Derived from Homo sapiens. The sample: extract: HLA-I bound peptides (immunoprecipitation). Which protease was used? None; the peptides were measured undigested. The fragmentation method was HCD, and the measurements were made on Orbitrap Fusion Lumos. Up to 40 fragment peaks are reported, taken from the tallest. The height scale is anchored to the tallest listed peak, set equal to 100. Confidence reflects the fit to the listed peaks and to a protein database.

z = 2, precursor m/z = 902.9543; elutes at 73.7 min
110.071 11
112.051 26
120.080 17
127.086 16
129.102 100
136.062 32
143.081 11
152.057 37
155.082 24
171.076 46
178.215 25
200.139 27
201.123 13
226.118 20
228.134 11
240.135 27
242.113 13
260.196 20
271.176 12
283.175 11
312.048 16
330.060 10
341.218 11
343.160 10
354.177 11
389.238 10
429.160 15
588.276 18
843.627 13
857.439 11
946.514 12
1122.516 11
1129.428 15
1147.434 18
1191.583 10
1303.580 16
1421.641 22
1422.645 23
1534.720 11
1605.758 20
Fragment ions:
200.139	b2
260.196	y2
271.176	b3
389.238	y3
946.514	y8
1191.583	y10
1303.580	b12
1421.641	y12
1422.645	y12+i
1534.720	y13
1605.758	y14
Leading candidate: AKAIDDNMSLDEIEKL
Probability correct: 99%
Calculated mass: 1803.8924 Da | Error: +0.9 ppm | Intensity explained: 23% | Protein match: Carbamoyl-phosphate synthase [ammonia], mitochondrial (CPS1, P31327) | Location: 855-870 | Species: Homo sapiens | Precursor neutral mass: 1803.894 Da | Order not shown by the fragments: A1-K2, N7-M8, S9-E12, K15-L16